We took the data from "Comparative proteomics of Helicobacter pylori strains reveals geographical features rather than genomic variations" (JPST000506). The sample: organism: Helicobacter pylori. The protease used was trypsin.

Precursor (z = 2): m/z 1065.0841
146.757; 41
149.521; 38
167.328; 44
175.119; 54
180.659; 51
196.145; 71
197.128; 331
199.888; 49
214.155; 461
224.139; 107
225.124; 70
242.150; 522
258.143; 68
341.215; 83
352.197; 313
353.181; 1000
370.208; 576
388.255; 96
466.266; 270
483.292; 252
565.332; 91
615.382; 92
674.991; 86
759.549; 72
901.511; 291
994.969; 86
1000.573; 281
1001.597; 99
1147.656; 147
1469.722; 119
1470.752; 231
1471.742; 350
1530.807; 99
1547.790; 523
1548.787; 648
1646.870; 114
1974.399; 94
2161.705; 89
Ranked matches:
  QIQLVGDDLFVTNANILQK - tentative, 50%
  QIQLVGDDLFVTNANLLQK - tentative, 50%
Precursor neutral mass: 2128.154 Da
Assigned peaks (top candidate): 214.155 [a2] | 224.139 [b2-H2O] | 225.124 [b2-NH3] | 242.150 [b2] | 258.143 [y2-NH3] | 341.215 [internal QLV] | 352.197 [b3-H2O] | 353.181 [b3-NH3] | 370.208 [b3] | 388.255 [y3] | 466.266 [b4-NH3] | 483.292 [b4] | 565.332 [b5-NH3] | 615.382 [y5] | 901.511 [y8] | 1000.573 [y9] | 1147.656 [y10] | 1547.790 [y14] | 1548.787 [y14 isotope] | 1646.870 [y15]